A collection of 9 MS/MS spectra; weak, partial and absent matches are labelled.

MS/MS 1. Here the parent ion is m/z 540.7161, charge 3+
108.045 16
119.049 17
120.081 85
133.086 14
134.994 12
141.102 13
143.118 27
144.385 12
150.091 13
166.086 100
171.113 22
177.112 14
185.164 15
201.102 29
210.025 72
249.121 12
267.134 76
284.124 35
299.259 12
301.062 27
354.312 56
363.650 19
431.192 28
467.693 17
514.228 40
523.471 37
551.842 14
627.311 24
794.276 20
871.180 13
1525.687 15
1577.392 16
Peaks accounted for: no ion series assigned
Possible peptides: unknown

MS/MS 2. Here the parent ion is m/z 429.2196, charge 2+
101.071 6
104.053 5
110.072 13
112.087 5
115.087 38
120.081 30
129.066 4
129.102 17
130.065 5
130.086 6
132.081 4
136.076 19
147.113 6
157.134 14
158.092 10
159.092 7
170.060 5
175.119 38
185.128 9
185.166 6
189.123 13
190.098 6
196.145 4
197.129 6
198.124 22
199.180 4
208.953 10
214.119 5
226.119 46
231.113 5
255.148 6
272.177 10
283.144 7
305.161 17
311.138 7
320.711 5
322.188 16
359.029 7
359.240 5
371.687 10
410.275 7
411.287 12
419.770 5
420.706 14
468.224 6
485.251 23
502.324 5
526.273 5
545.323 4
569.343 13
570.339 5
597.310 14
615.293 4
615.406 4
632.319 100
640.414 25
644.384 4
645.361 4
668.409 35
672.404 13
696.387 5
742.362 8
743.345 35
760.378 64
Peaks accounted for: 101.071 immonium Q | 104.053 immonium M | 112.087 immonium R-NH3 | 158.092 y1-NH3 | 175.119 y1 | 198.124 a2 | 226.119 b2 | 255.148 a3 | 283.144 b3 | 371.687 y7-H2O++ | 420.706 prec-NH3++ | 615.293 y6-NH3 | 632.319 y6 | 742.362 y7-H2O | 743.345 y7-NH3 | 760.378 y7
Possible peptides:
  PQGTPAMR (long shot, 25%)

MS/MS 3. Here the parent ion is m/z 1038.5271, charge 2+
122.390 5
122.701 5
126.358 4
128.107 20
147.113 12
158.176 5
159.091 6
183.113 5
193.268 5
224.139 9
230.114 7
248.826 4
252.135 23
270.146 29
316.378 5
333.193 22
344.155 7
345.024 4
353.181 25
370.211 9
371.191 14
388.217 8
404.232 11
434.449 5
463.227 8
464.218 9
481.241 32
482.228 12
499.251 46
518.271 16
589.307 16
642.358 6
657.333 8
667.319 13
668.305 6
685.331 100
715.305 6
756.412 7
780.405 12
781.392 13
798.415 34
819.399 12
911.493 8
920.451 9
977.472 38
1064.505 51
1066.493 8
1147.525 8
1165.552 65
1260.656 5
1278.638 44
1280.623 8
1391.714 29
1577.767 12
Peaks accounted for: no ion series assigned
Possible peptides: none found

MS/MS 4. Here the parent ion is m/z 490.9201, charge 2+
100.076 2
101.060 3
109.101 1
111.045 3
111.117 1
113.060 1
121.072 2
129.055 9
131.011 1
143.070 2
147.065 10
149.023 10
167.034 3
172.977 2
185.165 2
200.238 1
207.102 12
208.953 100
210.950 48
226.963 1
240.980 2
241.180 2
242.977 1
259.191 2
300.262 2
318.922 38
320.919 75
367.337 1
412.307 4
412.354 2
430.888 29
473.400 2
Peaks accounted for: no ion series assigned
Possible peptides: not identified

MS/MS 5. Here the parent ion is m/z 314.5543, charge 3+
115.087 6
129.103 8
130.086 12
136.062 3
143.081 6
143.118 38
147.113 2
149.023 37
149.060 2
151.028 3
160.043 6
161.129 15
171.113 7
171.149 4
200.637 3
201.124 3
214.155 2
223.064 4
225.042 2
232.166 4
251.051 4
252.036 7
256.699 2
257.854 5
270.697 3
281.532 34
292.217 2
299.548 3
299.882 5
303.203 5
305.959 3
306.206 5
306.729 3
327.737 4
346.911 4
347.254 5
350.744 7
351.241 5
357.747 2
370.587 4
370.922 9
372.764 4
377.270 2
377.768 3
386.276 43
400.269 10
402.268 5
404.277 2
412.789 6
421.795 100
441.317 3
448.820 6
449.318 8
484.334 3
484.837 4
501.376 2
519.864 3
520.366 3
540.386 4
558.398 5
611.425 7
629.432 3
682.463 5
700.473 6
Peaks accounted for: 129.103 y1-H2O | 130.086 y1-NH3 | 147.113 y1 | 350.744 y7++ | 558.398 y5 | 629.432 y6 | 682.463 b7 | 700.473 y7
Possible peptides:
  KLAAKLGLK (toss-up, 40%)

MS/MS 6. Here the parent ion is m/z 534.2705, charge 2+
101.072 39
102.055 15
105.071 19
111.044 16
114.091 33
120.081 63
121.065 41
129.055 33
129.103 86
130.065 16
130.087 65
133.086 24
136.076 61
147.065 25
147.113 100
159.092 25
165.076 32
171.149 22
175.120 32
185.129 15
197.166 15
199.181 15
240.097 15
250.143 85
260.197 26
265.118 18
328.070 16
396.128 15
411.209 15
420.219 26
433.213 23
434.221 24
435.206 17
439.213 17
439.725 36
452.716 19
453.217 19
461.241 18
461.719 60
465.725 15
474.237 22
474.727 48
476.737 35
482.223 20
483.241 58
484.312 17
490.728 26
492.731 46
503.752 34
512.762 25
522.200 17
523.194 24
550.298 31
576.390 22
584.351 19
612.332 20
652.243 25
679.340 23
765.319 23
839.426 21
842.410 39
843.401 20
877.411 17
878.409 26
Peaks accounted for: no ion series assigned
Possible peptides: no reliable match

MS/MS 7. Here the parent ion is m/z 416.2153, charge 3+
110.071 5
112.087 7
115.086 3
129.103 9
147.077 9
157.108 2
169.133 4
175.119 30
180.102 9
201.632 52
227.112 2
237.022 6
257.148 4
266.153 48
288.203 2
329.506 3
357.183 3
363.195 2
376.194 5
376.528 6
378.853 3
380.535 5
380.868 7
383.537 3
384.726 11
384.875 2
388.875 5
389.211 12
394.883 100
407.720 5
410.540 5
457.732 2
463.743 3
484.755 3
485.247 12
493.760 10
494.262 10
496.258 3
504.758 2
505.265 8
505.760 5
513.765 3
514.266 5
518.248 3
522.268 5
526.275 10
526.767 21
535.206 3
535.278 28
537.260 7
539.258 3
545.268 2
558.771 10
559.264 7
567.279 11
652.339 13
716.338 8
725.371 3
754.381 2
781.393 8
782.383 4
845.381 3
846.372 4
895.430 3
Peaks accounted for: 112.087 immonium R-NH3 | 157.108 y1-H2O | 175.119 y1 | 201.632 y3++ | 257.148 y4-H2O++ | 266.153 y4++ | 329.506 y8+++ | 394.883 prec-CH4SO+++ | 410.540 prec-NH3+++ | 484.755 y8-H2O++ | 485.247 y8-NH3++ | 493.760 y8++ | 494.262 y8++ isotope | 535.278 y9-CH4SO++ | 567.279 y9++ | 652.339 b6-CH4SO | 716.338 b6 | 725.371 y6-H2O | 845.381 b7
Possible peptides:
  IM(+15.99)SRPDEARR (toss-up, 60%)

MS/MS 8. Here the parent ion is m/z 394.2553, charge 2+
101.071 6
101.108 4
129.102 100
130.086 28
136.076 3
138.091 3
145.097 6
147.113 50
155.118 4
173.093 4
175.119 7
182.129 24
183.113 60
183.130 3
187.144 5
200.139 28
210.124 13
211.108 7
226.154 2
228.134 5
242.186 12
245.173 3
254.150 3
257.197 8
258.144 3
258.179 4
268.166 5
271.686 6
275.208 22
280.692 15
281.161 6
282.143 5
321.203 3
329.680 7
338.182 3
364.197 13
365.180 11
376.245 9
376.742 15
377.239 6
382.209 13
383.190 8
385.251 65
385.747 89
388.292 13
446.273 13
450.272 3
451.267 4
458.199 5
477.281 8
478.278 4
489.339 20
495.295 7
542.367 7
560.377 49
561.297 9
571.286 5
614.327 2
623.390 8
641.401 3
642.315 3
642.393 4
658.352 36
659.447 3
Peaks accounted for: 101.071 a1 | 101.108 immonium K | 129.102 y1-H2O | 130.086 y1-NH3 | 145.097 AT-CO internal | 147.113 y1 | 173.093 AT internal | 200.139 a2 | 210.124 b2-H2O | 211.108 b2-NH3 | 228.134 b2 | 242.186 IK internal | 245.173 y4++ | 257.197 y2-H2O | 258.179 y2-NH3 | 271.686 y5-H2O++ | 275.208 y2 | 280.692 y5++ | 281.161 b3-H2O | 282.143 b3-NH3 | 321.203 b6++ | 382.209 b4-H2O | 383.190 b4-NH3 | 385.251 prec-H2O++ | 385.747 prec-NH3++ | 388.292 y3 | 489.339 y4 | 495.295 b5-H2O | 542.367 y5-H2O | 560.377 y5 | 623.390 b6-H2O | 641.401 b6 | 659.447 y6
Possible peptides:
  QVATIKK (very likely, 95%)

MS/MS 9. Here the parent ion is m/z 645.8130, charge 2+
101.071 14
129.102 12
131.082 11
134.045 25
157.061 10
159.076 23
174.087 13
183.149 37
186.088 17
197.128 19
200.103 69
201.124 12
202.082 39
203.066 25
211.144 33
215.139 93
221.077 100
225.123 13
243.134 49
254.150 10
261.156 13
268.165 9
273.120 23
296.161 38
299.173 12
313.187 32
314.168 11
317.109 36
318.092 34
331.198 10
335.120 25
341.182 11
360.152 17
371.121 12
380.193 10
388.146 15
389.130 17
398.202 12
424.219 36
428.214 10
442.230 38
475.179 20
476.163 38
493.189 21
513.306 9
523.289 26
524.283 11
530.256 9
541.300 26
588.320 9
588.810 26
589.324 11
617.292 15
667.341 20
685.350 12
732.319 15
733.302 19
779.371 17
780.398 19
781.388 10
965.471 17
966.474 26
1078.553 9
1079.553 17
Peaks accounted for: no ion series assigned
Possible peptides: none found

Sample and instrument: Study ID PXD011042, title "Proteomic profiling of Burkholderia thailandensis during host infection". Organisms in this study: Homo sapiens and Burkholderia thailandensis. Digestion enzyme: trypsin. The data come from Q Exactive.